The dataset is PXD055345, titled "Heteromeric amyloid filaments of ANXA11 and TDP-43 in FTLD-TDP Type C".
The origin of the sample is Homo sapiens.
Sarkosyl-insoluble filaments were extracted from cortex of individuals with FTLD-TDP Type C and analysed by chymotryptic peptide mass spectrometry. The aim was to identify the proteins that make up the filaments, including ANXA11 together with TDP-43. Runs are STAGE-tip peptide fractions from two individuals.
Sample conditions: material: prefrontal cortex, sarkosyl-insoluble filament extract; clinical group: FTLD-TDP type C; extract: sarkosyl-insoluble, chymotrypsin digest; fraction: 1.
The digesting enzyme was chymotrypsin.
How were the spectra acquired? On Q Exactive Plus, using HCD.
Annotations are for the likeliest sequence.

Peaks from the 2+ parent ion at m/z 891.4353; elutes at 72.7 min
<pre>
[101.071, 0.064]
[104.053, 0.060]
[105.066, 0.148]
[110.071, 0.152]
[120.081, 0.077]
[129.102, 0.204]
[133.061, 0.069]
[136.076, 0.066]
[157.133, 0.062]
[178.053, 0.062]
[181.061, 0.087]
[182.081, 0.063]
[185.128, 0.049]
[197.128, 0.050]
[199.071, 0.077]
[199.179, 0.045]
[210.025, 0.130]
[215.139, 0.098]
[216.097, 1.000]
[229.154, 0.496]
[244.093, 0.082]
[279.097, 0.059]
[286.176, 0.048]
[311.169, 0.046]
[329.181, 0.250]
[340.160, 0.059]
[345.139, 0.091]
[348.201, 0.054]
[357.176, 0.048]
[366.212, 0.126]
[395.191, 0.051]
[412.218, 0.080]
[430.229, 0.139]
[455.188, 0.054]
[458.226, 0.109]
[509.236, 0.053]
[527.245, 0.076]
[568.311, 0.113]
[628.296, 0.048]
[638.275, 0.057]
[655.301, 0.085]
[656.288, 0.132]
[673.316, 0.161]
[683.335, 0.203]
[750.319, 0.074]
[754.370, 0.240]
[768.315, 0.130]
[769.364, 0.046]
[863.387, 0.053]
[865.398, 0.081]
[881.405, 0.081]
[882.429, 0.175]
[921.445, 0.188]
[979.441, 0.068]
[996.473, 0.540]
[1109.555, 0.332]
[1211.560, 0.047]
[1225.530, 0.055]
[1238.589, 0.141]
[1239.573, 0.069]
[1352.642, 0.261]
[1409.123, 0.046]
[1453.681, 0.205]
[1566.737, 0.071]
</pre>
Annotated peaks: 229.15 = y2 +PL | 366.21 = y3 +H | 568.31 = y5 +TT | 683.34 = y6 +D | 754.37 = y7 +A | 882.43 = y8 +Q | 996.47 = y9 +N | 1109.56 = y10 +I | 1238.59 = y11 +E | 1352.64 = y12 +N | 1453.68 = y13 +T | 216.10 = b2 +SQ | 329.18 = b3 +L | 430.23 = b4 +T | 673.32 = b6 +NE | 348.20 = y3-18 | 865.40 = y8-17 | 979.44 = y9-17 | 199.07 = b2-17 | 311.17 = b3-18 | 412.22 = b4-18 | 527.25 = b5-17 | 655.30 = b6-18 | 656.29 = b6-17 | 769.36 = b7-17 | 197.13 = int LT-18 | 215.14 = int LT | 244.09 = int NE | 340.16 = int TTH | 345.14 = int TNE | 357.18 = int NEI | 455.19 = int DTTH | 458.23 = int LTNE | 101.07 = imm Q | 110.07 = imm H
Rank 1: SQLTNEINQADTTHPL 99%
Molecular formula: C74H120N22O29 | Error: -1.7 ppm | Explained intensity: 72% | Cleavages seen: 12 of 15 | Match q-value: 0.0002 | From protein: Exportin-7 (XPO7, Q9UIA9) | Species: Homo sapiens | Neutral mass: 1780.856 Da | Order taken from the database: S1-Q2, P15-L16